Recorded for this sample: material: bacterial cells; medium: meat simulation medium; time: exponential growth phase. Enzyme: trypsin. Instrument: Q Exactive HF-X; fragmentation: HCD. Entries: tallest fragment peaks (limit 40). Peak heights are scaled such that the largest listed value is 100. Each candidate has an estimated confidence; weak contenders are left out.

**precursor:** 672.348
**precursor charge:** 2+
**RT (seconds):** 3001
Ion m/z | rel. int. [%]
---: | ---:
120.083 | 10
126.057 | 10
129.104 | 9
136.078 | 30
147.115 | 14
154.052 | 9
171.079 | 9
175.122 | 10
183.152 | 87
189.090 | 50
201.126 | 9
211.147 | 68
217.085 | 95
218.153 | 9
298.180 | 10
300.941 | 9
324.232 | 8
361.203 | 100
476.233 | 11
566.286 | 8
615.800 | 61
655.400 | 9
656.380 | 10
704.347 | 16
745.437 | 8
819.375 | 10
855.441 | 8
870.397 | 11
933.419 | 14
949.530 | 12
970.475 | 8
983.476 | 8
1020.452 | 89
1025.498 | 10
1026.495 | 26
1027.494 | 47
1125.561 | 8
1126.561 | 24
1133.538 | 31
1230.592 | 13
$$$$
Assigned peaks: y1 at 175.122; y2 at 361.203; y3 at 476.233; y5 at 704.347; y6 at 819.375; y7 at 933.419; y8 at 1020.452; y9 at 1133.538; y10 at 1230.592; y10++ at 615.800; b2 at 211.147; b3 at 324.232; b9 at 983.476; a2 at 183.152; IS internal at 201.126; PIS internal at 298.180
Putative peptide: IPISNDLDDWR (0.90)
PTMs: none | Elemental formula: C59H90N16O20 | Calculated mass: 1342.6517 Da | Share of listed intensity explained: 55% | Measured neutral mass: 1342.681 Da